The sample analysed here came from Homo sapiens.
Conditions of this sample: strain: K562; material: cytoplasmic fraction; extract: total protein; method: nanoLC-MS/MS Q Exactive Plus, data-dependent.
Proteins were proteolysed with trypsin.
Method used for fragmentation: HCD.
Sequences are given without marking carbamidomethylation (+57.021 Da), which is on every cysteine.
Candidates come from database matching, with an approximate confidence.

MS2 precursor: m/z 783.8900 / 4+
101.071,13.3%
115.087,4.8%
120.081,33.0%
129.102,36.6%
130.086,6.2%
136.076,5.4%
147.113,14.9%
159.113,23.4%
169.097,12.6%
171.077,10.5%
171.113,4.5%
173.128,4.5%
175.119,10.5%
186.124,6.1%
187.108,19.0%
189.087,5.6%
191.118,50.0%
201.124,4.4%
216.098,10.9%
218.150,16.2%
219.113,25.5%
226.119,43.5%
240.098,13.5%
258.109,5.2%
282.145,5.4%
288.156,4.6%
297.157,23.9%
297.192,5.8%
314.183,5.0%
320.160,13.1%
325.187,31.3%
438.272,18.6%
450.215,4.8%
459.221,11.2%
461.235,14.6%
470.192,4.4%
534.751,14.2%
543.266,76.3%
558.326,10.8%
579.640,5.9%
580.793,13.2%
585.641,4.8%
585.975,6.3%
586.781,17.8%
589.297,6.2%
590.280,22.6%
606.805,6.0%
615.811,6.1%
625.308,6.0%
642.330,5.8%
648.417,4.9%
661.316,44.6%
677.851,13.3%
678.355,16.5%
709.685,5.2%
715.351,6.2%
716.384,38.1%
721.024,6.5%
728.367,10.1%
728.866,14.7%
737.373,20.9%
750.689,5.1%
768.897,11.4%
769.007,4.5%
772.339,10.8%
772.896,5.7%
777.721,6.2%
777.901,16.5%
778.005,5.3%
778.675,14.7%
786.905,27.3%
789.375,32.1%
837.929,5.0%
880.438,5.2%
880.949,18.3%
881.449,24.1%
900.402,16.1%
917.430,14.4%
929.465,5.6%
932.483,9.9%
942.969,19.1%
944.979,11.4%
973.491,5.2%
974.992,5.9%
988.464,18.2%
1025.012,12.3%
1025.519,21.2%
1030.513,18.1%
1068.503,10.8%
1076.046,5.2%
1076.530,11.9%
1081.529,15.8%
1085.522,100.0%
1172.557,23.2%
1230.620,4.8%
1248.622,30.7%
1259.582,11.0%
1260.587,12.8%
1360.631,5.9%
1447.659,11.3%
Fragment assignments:
147.113	y1
218.150	y2
461.235	y4
590.280	y5
661.316	y6
789.375	y7
917.430	y8
459.221	y8^2
988.464	y9
1085.522	y10
543.266	y10^2
1172.557	y11
586.781	y11^2
1259.582	y12
1360.631	y13
1447.659	y14
942.969	y18^2
219.113	b2
320.160	b3
932.483	b9
1076.530	b11
589.297	b12^2
1248.622	b13
737.373	b15^2
786.905	b16^2
129.102	y1-H2O
130.086	y1-NH3
201.124	y2-NH3
900.402	y8-NH3
450.215	y8-H2O^2
1068.503	y10-NH3
534.751	y10-NH3^2
1230.620	b13-H2O
615.811	b13-H2O^2
728.367	b15-H2O^2
777.901	b16-H2O^2
191.118	a2
169.097	int(AP)
171.077	int(ST-H2O)
171.113	int(LG)
189.087	int(ST)
226.119	int(PQ)
297.157	int(APQ)
314.183	int(GQK)
325.187	int(PQV)
438.272	int(PQVL)
101.071	immonium Q
120.081	immonium F
728.866	b15-H2O^2+i
1260.587	y12+i
Match: AFTGEGQKLGSTAPQVLSTSSPAQQAENEAK
Posterior probability: 99%
Other candidates: none in contention
Mods: none; Formula: C132H214N38O50; Matched intensity: 67%; Protein's organism: Homo sapiens; Neutral mass: 3131.531 Da; Order taken from the database: A1-F2, G4-L9, G10-S11, P14-Q15, N28-E29